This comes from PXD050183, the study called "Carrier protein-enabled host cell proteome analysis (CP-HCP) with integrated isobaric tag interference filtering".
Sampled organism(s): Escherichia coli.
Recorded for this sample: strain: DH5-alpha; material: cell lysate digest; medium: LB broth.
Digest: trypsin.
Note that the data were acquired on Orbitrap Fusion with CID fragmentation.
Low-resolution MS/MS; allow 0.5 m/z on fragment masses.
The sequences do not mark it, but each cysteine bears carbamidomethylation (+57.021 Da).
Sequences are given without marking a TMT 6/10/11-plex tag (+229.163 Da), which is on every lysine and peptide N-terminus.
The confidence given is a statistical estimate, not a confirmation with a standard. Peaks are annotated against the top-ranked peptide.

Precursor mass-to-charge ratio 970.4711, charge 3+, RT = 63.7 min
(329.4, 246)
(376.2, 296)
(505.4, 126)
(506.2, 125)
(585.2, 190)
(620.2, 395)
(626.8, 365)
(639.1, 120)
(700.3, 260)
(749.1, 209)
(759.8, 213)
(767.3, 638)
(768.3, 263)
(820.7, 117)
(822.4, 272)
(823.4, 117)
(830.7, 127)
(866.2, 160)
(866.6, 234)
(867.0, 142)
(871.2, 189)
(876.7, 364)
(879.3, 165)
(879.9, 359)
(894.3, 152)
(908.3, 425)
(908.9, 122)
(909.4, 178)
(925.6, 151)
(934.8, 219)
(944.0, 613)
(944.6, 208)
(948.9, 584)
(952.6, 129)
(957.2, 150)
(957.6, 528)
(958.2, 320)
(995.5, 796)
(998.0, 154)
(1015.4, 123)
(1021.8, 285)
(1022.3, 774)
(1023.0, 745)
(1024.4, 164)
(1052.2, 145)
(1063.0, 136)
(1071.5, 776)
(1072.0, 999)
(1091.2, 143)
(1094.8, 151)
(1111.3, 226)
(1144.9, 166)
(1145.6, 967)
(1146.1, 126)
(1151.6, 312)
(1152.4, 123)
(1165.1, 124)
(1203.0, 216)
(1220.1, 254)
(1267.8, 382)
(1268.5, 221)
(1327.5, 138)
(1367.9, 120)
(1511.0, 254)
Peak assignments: y1 at 376.2; y2 at 505.4; y3 at 620.2; y4 at 767.3; y5 at 866.6; y6 at 995.5; y7 at 1094.8; y8 at 1151.6; y13^2 at 894.3; y18^2 at 1165.1; b9^2 at 626.8; b10^2 at 700.3; b12^2 at 822.4; b13^2 at 879.9; b14^2 at 908.3; b15^2 at 957.6; b16^2 at 1022.3; b17^2 at 1072.0; b18^2 at 1145.6; b19^2 at 1203.0; b20^2 at 1267.8; b15-18^2 at 948.9; b17-18^2 at 1063.0; y4 isotope at 768.3; y8 isotope at 1152.4
ID: VHDLNEDAEFDEN[Deamidated]GVEVFDEK, highly likely, 95%
Mass error: +8.9 ppm
Share of listed intensity explained: 53%
Backbone bonds with an ion: 13 of 20
Protein: RNA polymerase sigma factor RpoS (rpoS, P13445)
Location: 8-28